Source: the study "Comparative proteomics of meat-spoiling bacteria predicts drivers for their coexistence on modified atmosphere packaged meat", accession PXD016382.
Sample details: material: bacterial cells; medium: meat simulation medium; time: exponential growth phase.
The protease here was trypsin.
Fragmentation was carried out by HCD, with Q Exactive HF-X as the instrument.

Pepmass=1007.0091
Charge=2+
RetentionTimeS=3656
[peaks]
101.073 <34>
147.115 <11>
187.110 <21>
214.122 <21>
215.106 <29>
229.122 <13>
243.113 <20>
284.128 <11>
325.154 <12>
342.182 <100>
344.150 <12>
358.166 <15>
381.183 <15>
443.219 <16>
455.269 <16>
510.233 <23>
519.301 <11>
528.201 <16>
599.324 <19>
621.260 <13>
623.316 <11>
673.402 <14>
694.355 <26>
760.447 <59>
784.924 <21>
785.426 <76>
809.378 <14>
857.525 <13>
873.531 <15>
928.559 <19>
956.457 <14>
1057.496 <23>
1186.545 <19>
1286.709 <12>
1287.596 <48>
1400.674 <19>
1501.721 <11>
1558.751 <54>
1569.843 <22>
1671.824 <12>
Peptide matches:
#1 VNQIGTLTETFDAIEM[Dioxidation]AK (90%)
Mods: dioxidation on M16
Formula: C86H141N21O32S
Share of listed intensity explained: 54%
Cleavages seen: 15 of 17
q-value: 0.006
Observed mass: 2012.004 Da
Ion assignments: 101.07 [Q immonium]; 147.12 [y1]; 214.12 [b2]; 243.11 [NQ internal]; 325.15 [b3-NH3]; 342.18 [b3]; 381.18 [y3]; 455.27 [b4]; 510.23 [y4]; 623.32 [y5]; 694.36 [y6]; 809.38 [y7]; 956.46 [y8]; 1057.50 [y9]; 1186.55 [y10]; 1287.60 [y11]; 1400.67 [y12]; 1501.72 [y13]; 1558.75 [y14]; 1671.82 [y15]